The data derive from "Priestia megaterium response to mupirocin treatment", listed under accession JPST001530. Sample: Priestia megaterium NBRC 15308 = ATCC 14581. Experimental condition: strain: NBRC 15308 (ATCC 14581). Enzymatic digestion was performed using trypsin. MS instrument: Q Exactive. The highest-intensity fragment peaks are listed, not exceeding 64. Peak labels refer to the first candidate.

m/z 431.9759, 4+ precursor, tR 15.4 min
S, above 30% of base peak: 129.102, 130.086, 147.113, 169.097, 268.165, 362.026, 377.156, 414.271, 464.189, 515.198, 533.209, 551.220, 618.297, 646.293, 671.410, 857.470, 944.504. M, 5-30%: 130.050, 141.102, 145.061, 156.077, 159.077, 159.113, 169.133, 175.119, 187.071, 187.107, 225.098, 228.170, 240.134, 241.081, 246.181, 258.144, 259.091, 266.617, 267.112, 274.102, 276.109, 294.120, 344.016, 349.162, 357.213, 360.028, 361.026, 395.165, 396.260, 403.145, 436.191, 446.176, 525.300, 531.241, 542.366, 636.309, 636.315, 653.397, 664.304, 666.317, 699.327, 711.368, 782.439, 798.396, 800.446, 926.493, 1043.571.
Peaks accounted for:
* 147.113 = y1 +K
* 246.181 = y2 +V
* 159.113 = y3(2+) +A
* 414.271 = y4 +P
* 542.366 = y5 +K
* 671.410 = y6 +E
* 800.446 = y7 +E
* 857.470 = y8 +G
* 944.504 = y9 +S
* 1043.571 = y10 +V
* 395.165 = b3 +EQH
* 129.102 = y1-18
* 130.086 = y1-17
* 228.170 = y2-18
* 396.260 = y4-18
* 653.397 = y6-18
* 782.439 = y7-18
* 926.493 = y9-18
* 241.081 = b2-17
* 377.156 = b3-18
* 464.189 = b4-18
* 551.220 = b5-18
* 664.304 = b6-18
* 141.102 = int(PA-28)
* 145.061 = int(SG)
* 159.077 = int(GE-28)
* 169.097 = int(PA)
* 187.071 = int(GE)
* 187.107 = int(VS)
* 225.098 = int(HS)
* 240.134 = int(EK-18)
* 258.144 = int(EK)
* 259.091 = int(EE)
* 268.165 = int(PAV)
* 274.102 = int(SGE)
* 357.213 = int(IVSG)
* 403.145 = int(SGEE)
Peptide: EQHSSIVSGEEKPAVK
Assignment confidence: 0.99
Modifications: none
Calculated mass: 1723.8741 Da
Explained intensity: 64%
Backbone bonds with an ion: 11 of 15
From protein: DAK2 domain fusion YloV family protein (BG04_1146, A0A0B6AIX0)
Protein's organism: Priestia megaterium
Observed mass: 1723.874 Da
Stretches of unproven order: E1-H3, S4-I6